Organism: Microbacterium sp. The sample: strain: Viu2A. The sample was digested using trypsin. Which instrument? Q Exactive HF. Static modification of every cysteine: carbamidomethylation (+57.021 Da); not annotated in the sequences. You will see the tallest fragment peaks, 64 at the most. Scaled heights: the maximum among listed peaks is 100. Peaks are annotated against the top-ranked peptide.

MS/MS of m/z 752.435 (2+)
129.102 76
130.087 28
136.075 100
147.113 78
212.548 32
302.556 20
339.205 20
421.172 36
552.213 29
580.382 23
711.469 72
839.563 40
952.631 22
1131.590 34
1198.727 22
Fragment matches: [(147.11, "y1"), (711.47, "y7"), (839.56, "y8"), (1198.73, "y11"), (421.17, "b4"), (552.21, "b5"), (1131.59, "b11"), (129.10, "y1-H2O"), (130.09, "y1-NH3"), (339.21, "internal PAVA"), (136.08, "immonium Y")]
Sequence: AAYDMIKPAVAIIK
Probability: 99%
Formula: C70H118N16O18S
Theoretical neutral mass: 1502.8531 Da
Explained intensity: 85%
Cleavages seen: 7 of 13
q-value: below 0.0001
Protein match: Bifunctional phosphoribosylaminoimidazolecarboxamide formyltransferase/IMP cyclohydrolase (purH, A0ACD4B8Z2)
Measured neutral mass: 1502.855 Da
Order not fixed by the main ion series: A1-Y3, P8-A11